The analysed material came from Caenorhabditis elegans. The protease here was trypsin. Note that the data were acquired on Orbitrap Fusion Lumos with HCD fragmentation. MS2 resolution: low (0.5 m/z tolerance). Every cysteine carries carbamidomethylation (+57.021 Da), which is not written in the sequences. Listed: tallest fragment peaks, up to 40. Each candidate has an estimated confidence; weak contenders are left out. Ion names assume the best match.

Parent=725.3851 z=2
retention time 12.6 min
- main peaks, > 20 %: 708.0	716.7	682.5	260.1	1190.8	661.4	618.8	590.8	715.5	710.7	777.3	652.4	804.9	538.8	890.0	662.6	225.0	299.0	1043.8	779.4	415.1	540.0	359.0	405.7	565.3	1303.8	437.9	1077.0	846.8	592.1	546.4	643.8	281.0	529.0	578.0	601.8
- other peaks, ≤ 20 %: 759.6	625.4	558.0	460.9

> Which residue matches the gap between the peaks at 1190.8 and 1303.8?
The separation is 113.0, consistent with leucine or isoleucine (L/I) at residue mass 113.1.

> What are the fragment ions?
260.1,y2
359.0,b3
546.4,y9²⁺
601.8,y10-H2O²⁺
652.4,b11²⁺ or y11-H2O²⁺
661.4,y11²⁺
716.7,parent-H2O²⁺
1190.8,b10
1303.8,b11

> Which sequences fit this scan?
1) KTEKNSEEMIIK: 0.90

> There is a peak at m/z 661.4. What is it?
The ion observed at m/z 661.4 is y11²⁺. It represents the last 11 residues (TEKNSEEMIIK), charge 2+.